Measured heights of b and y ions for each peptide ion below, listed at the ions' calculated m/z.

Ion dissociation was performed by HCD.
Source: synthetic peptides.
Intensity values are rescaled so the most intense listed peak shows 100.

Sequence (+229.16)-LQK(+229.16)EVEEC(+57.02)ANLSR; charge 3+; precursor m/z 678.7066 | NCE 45
175.119=100 "y1"
262.151=21 "y2"
343.254=57 "b1"
375.235=12 "y3"
414.789=18 "b3++"
471.313=41 "b2"
479.310=61 "b4++"
489.278=12 "y4"
528.845=27 "b5++"
560.315=17 "y5"
593.366=55 "b6++"
657.887=39 "b7++"
720.346=34 "y6"
737.902=27 "b8++"
849.388=32 "y7"
957.613=8 "b4"
978.431=26 "y8"
1077.499=27 "y9"
1206.542=18 "y10"

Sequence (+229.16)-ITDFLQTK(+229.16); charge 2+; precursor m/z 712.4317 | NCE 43
343.254=60 "b1"
376.276=47 "y1"
444.302=15 "b2"
477.323=40 "y2"
559.329=100 "b3"
605.382=24 "y3"
706.397=34 "b4"
718.466=13 "y4"
819.481=19 "b5"
865.534=17 "y5"
947.540=13 "b6"
980.561=5 "y6"
1048.588=2 "b7"
1081.609=12 "y7"

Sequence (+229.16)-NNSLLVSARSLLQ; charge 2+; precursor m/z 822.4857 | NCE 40
147.076=38 "y1"
260.160=21 "y2"
344.213=51 "b1"
373.245=2 "y3"
458.256=36 "b2"
545.288=61 "b3"
592.851=28 "b9++"
616.378=5 "y5"
636.367=17 "b10++"
658.372=82 "b4"
687.415=11 "y6"
692.909=17 "b11++"
749.451=13 "b12++"
771.456=100 "b5"
774.447=25 "y7"
870.525=51 "b6"
873.515=21 "y8"
957.557=16 "b7"
986.599=24 "y9"
1028.594=8 "b8"
1099.683=11 "y10"
1186.715=14 "y11"
1300.758=13 "y12"

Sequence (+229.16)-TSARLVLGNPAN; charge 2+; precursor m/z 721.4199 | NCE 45
133.061=55 "y1"
204.098=65 "y2"
301.151=90 "y3"
331.218=63 "b1"
418.250=65 "b2"
429.274=30 "b6++"
485.816=15 "b7++"
489.287=63 "b3"
514.327=48 "b8++"
571.348=100 "b9++"
619.875=25 "b10++"
645.388=32 "b4"
655.393=15 "b11++"
758.472=10 "b5"
857.541=10 "b6"
970.625=5 "b7"
1027.646=15 "b8"
1141.689=50 "b9"

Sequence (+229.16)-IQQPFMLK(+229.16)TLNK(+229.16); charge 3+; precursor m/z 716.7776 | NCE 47
343.254=100 "b1"
376.276=47 "y1"
471.313=89 "b2"
490.319=30 "y2"
531.358=3 "y5++"
587.900=3 "y6++"
599.371=55 "b3"
603.403=18 "y3"
653.420=3 "y7++"
696.424=4 "b4"
704.450=24 "y4"
722.941=2 "b8++"
726.954=3 "y8++"
775.481=4 "y9++"
843.493=14 "b5"
903.539=5 "y11++"
974.533=9 "b6"
1061.708=4 "y5"
1087.617=4 "b7"

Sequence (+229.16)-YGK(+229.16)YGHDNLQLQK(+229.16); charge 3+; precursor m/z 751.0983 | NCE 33
376.276=33 "y1"
393.234=7 "b1"
404.260=5 "b3++"
450.255=3 "b2"
485.792=5 "b4++"
504.334=31 "y2"
514.302=8 "b5++"
582.832=21 "b6++"
612.849=3 "y8++"
617.418=39 "y3"
640.345=100 "b7++"
641.359=12 "y9++"
697.367=50 "b8++"
753.909=41 "b9++"
817.938=42 "b10++"
858.561=9 "y5"
874.480=18 "b11++"
930.031=12 "y12++"
938.510=11 "b12++"
972.604=27 "y6"
1087.631=11 "y7"
1279.684=3 "b7"
1281.711=4 "y9"

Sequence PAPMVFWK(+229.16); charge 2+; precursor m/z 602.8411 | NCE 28
169.097=7 "b2"
266.150=3 "b3"
376.276=20 "y1"
397.190=10 "b4"
496.259=14 "b5"
518.796=100 "y6++"
554.315=8 "y7++"
562.355=33 "y2"
643.327=9 "b6"
709.423=48 "y3"
808.492=23 "y4"
939.532=7 "y5"
1036.585=13 "y6"